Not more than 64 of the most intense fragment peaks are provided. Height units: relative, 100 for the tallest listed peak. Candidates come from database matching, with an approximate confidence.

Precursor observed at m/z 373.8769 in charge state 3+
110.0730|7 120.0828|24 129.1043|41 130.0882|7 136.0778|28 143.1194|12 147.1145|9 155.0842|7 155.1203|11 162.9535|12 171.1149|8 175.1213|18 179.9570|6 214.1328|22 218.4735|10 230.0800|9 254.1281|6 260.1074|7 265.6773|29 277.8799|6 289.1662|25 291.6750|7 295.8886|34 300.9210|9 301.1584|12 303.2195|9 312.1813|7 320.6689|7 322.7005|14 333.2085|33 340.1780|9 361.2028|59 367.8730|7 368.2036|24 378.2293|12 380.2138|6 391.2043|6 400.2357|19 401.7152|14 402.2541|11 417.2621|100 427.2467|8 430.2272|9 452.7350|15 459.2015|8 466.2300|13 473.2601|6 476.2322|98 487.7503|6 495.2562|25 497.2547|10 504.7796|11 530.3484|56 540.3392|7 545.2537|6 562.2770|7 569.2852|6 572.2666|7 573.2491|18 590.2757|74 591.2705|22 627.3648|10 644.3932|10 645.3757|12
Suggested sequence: RGFN(+0.98)NINRK - high, 98%
Elemental formula: C47H78N18O14
Calculated monoisotopic mass: 1118.5945 Da
Mass error: +12.8 ppm
Cleavages seen: 7 of 8
Organism: Brochothrix thermosphacta
Residues whose order the peaks leave open: R1-G2
Identified fragments:
147.1145 y1+
303.2195 y2+
417.2621 y3+
530.3484 y4+
265.6773 y4++
644.3932 y5+
322.7005 y5++
380.2138 y6++
214.1328 b2+
361.2028 b3+
476.2322 b4+
590.2757 b5+
129.1043 y1-H2O+
130.0882 y1-NH3+
400.2357 y3-NH3+
627.3648 y5-NH3+
459.2015 b4-NH3+
572.2666 b5-H2O+
573.2491 b5-NH3+
333.2085 a3+
562.2770 a5+
367.8730 precursor-H2O+++
368.2036 precursor-NH3+++
230.0800 int(N(+0.98)N)
120.0828 immonium F

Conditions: Proteins were digested with trypsin. Run on Q Exactive HF-X, fragmented with HCD.